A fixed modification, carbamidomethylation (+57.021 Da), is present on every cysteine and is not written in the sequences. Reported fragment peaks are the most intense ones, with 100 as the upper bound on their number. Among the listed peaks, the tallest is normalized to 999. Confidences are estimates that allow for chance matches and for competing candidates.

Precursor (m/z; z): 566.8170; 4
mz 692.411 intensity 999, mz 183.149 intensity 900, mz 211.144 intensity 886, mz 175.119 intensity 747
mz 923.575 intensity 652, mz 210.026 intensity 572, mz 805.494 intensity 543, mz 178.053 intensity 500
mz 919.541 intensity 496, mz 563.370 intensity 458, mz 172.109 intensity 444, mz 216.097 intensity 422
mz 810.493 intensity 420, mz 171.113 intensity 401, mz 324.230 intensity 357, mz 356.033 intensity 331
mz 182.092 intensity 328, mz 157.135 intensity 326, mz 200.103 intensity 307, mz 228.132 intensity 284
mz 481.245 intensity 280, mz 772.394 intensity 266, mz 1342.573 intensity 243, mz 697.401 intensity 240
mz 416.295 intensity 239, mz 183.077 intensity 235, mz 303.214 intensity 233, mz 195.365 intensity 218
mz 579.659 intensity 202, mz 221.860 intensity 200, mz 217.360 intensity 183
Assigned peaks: y1 +R = 175.119; y2 +K = 303.214; y3 +L = 416.295; y4 +F = 563.370; y5 +E = 692.411; y6 +I = 805.494; y7 +N = 919.541; b2 +QA = 200.103; b2-H2O = 182.092; b2-NH3 = 183.077; b5-H2O = 481.245; b7-H2O = 772.394; a2 = 172.109; int LG = 171.113; int NT = 216.097; int IN = 228.132
Best candidate: QALGEYKVAGINTNIEFLKR
Probability: 90%
Modified residues: none
Elemental formula: C102H166N28O30
Theoretical neutral mass: 2263.2325 Da
Explained intensity: 52%
Cleavages seen: 8 of 19
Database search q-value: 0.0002
Protein: Methylcrotonoyl-coa carboxylase biotinylated subunitprotein-like protein (LtaPh_3136200, A0A640KPA4)
Precursor neutral mass: 2263.239 Da

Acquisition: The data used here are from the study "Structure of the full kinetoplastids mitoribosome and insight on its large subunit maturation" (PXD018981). Species listed for the study: Leishmania tarentolae and Trypanosoma cruzi cruzi. Enzymatic digestion was performed using trypsin. Precursors were fragmented using HCD; instrument: Q Exactive.